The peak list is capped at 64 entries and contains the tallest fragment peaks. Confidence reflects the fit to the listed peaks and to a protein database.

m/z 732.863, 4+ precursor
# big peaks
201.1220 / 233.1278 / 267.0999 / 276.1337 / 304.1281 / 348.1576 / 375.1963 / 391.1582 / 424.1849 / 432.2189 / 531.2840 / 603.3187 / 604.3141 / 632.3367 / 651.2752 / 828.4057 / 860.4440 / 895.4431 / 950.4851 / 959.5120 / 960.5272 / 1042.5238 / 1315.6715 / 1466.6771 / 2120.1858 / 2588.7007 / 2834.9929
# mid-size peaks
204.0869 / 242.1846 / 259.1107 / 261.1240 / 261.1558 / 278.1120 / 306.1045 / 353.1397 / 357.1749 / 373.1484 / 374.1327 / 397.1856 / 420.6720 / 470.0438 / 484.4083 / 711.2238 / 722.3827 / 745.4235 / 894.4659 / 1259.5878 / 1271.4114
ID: [Delta:H(2)C(2)]-NYSPYYNTIDDLKDQIVDLTVGNNK
Chance of being right: 0.90
Other candidates: none close
Modifications: an acetaldehyde adduct on the N-terminus
Theoretical neutral mass: 2927.4189 Da
Protein: Keratin, type I cytoskeletal 9 (KRT9, P35527)
Protein positions: 200-224
Taxon: Homo sapiens
Order not fixed by the main ion series: N1-Y2, P4-Y5, Y6-L12, D14-I16, N24-K25
Peak assignments:
mz,ion
261.1558,y2
375.1963,y3
432.2189,y4
531.2840,y5
632.3367,y6
745.4235,y7
860.4440,y8
959.5120,y9
1315.6715,y12
722.3827,y13++
304.1281,b2
391.1582,b3
651.2752,b5
373.1484,b3-H2O
374.1327,b3-NH3
276.1337,a2
201.1220,int TV
233.1278,int PY-CO
242.1846,int LK
261.1240,int PY
278.1120,int YN
357.1749,int DQI
424.1849,int PYY

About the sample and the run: Species sampled: Drosophila melanogaster. The study asks which fat body-derived humoral proteins, secreted through the Golgi, support wing imaginal disc repair in Drosophila larvae. Golgi-targeted (Mgat2-V5-TurboID), ER-targeted (BirA*G3-ER) or cytosolic (V5-TurboID) biotin ligases were expressed in the fat body. Biotinylated hemolymph proteins were profiled at 0 h and 6 h after genetic wing disc ablation, or without ablation, in three biological replicates. The sample: material: larval hemolymph; genotype: fat body Mgat2-V5-TurboID (Golgi-targeted); treatment: wing disc ablation. Proteins were proteolysed with trypsin. Precursors were fragmented using HCD; instrument: Q Exactive.